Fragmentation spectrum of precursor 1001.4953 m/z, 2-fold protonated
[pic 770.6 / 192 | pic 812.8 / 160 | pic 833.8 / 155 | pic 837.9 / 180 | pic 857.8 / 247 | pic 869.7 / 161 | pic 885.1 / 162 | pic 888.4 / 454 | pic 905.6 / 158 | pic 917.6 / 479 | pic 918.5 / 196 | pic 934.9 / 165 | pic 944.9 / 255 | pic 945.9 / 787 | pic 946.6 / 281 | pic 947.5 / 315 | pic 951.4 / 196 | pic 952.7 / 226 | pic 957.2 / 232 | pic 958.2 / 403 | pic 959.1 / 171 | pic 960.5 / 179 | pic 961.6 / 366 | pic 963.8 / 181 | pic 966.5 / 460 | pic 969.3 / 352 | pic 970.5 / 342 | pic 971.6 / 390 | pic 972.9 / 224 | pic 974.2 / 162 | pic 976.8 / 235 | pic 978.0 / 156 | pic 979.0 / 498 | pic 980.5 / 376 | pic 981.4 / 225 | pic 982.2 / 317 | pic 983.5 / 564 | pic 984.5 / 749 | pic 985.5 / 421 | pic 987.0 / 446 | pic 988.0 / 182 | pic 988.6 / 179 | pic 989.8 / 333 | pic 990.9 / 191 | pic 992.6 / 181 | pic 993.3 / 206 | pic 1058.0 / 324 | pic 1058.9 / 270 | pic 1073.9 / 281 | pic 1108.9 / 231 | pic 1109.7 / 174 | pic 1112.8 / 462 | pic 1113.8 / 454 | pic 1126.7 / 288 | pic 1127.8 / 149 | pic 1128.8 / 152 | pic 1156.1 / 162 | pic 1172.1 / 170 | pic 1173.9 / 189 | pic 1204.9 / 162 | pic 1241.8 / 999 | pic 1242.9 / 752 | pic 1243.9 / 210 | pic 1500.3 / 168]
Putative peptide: NIFEEQPAGVFGHNSLSR (very likely)
Modifications: none; Precursor mass error: +2.8 ppm; Cleavages seen: 6 of 17; Observed mass: 2000.976 Da
Interpreted peaks: 770.6 = y7 | 917.6 = y8 | 1073.9 = y10 | 1241.8 = y12 | 888.4 = y16²⁺ | 944.9 = y17²⁺ | 1126.7 = y11-H2O | 992.6 = p-H2O²⁺ | 918.5 = y8 13C | 1127.8 = y11-H2O 13C | 1242.9 = y12 13C

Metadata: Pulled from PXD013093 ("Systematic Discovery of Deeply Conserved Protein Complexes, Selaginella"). The sample comes from Selaginella moellendorffii. Experimental condition: run type: fraction series; material: green tissue; extract: native protein extract, size exclusion chromatography; fraction: SEC fraction 23. The digest was prepared with trypsin. Spectra from Orbitrap Fusion Lumos. MS2 resolution: low (0.5 m/z tolerance).